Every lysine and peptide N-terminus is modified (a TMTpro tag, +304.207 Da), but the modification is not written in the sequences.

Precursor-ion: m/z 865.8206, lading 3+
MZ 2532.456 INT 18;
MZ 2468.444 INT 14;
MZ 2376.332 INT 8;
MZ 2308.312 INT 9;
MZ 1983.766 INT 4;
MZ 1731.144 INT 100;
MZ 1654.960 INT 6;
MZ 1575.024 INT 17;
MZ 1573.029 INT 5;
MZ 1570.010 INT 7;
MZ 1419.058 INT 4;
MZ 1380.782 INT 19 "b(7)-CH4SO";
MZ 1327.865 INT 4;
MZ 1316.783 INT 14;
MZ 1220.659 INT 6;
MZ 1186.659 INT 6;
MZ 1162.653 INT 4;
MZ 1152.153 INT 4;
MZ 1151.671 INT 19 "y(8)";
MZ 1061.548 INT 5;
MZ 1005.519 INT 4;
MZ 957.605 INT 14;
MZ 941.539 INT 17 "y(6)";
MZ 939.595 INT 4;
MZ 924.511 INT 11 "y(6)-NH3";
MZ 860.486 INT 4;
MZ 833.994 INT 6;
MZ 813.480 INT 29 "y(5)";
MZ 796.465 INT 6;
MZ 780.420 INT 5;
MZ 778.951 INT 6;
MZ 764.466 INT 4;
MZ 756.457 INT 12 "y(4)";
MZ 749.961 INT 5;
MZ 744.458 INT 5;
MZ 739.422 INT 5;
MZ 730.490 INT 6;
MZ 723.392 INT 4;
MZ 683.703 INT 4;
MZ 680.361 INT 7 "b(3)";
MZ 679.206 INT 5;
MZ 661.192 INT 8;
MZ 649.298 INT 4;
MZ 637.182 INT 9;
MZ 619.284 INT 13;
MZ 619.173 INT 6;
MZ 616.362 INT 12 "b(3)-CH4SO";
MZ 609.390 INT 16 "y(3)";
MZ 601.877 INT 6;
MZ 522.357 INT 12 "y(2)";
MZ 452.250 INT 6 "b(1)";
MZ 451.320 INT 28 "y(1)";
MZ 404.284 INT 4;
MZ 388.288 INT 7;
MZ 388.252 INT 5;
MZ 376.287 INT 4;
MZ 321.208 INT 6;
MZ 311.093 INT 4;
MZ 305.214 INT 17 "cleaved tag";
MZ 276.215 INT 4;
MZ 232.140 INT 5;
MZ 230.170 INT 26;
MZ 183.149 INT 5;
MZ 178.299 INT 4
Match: M[+15.9949]LDM[+15.9949]KANPIQGFSAK
Est. probability: 99%
Elemental formula: C96[13C]21H194N22[15N]6O32S2 | Backbone bonds with an ion: 9 of 14 | Order taken from the database: L2-D3, M4-N7, P8-I9

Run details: The biological source of the sample is Mus musculus. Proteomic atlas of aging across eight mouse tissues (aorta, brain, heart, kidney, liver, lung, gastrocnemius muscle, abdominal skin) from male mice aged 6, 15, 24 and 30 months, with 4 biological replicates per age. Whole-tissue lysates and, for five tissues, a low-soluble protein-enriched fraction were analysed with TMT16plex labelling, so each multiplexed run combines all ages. Conditions of this sample: strain: C57BL/6J; genotype: wild type; mixed in run: ages 6, 15, 24 and 30 months. Digest: trypsin. Run on Orbitrap Fusion Lumos.